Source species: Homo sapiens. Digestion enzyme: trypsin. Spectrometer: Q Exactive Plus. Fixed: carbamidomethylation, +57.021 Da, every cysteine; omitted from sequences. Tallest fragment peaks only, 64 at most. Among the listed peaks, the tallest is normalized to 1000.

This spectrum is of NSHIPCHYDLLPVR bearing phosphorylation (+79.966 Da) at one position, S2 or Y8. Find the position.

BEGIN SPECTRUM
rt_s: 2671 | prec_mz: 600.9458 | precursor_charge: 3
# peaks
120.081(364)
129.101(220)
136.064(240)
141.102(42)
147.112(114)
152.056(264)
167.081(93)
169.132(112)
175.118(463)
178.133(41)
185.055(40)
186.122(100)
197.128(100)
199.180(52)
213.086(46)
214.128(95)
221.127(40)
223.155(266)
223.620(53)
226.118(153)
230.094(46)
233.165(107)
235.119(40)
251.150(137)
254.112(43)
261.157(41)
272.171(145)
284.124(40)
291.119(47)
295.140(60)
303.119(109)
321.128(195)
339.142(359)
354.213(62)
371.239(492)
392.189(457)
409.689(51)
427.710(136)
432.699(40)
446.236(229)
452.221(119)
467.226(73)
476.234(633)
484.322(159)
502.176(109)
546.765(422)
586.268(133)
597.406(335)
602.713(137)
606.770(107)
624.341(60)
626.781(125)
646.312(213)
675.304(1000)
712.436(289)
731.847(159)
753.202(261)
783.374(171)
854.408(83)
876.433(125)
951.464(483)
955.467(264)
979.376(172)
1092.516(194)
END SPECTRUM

Y8 is the modified position, so the peptide reads NSHIPCHY[Phospho]DLLPVR. The site that agrees with b3 at 339.142, y8++ at 546.765 and y10++ at 675.304 is Y8 and not S2.

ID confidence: almost certain, 99%
Annotation: 175.118 y1, 371.239 y3, 186.122 y3++, 484.322 y4, 597.406 y5, 712.436 y6, 955.467 y7, 1092.516 y8, 546.765 y8++, 626.781 y9++, 675.304 y10++, 731.847 y11++, 339.142 b3, 452.221 b4, 602.713 b9++, 354.213 y3-NH3, 185.055 b2-NH3, 321.128 b3-H2O, 169.132 PV-CO internal, 197.128 PV internal, 223.155 HI-CO internal, 251.150 HI internal, 753.202 PCHY[Phospho]D internal